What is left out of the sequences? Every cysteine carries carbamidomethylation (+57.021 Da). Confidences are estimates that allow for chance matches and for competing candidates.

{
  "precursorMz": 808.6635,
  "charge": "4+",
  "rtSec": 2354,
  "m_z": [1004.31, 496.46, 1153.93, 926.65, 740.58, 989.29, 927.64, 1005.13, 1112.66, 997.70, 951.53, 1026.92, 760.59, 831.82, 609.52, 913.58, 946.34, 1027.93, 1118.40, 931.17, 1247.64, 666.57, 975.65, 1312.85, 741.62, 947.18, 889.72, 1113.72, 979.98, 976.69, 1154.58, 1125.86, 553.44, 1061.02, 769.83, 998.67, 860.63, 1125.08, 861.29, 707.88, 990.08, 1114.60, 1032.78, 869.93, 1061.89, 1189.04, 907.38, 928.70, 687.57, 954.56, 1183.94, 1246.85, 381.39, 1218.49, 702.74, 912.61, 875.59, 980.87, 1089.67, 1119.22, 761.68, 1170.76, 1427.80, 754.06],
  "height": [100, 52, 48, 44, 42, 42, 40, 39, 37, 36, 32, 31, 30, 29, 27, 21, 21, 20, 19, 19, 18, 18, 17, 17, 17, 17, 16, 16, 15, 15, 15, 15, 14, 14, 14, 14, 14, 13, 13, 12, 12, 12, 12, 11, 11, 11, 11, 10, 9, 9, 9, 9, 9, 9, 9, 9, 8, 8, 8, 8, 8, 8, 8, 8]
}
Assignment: LELAQYR(+10.01)EVAAFAQFGSDLDAATQQLLSR(+10.01) (prob. 0.80); alternatively something else (prob. 0.20)
Observed mass: 3230.625 Da
Fragment annotation:
y5-NH3: 609.52
y8: 926.65
y18 2+: 989.29
y9: 997.70
y9 isotope: 998.67
b18 2+: 1004.31
y20 2+ or b19 2+: 1061.02
y10 or b9: 1112.66
b20 2+: 1118.40
b21 2+: 1153.93
b22 2+: 1189.04
y13: 1427.80

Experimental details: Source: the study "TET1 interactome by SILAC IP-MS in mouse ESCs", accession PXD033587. This one is from Mus musculus. The study asks whether TET1 has catalytic activity-independent functions at bivalent genes in mouse embryonic stem cells by mapping its protein interactome. FLAG-tagged TET1 immunoprecipitates were compared with empty-vector immunoprecipitates by SILAC, in two label-swapped biological replicates. The sample: material: embryonic stem cells; silac mix: empty vector IP (light) vs Tet1 FLAG IP (heavy). Protein cleavage by trypsin. The instrument in this experiment was LTQ Orbitrap Velos; ions were fragmented by CID. Fragment tolerance: 0.5 m/z.